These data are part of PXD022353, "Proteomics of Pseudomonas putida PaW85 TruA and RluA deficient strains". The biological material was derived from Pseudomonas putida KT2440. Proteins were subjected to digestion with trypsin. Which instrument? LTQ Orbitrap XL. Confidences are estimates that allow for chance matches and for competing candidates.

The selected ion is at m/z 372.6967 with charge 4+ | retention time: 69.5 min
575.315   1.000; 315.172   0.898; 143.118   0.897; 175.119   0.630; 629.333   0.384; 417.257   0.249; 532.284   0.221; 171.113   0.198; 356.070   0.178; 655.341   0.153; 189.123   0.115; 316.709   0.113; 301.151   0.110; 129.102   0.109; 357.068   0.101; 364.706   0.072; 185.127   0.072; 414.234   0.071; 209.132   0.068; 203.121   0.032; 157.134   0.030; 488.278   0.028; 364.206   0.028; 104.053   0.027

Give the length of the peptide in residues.
14 residues in total.

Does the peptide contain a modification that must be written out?
No, none.

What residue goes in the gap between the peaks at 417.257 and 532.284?
It works out to 115.027, which fits aspartate (D) (residue mass 115.027).

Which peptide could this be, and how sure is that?
KGDLTNMVPDGKGR
Confidence: 99%

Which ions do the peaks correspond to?
104.05 → immonium M
175.12 → y1
209.13 → y4^2+
301.15 → b3
364.71 → y7^2+
414.23 → b4
417.26 → y4
532.28 → y5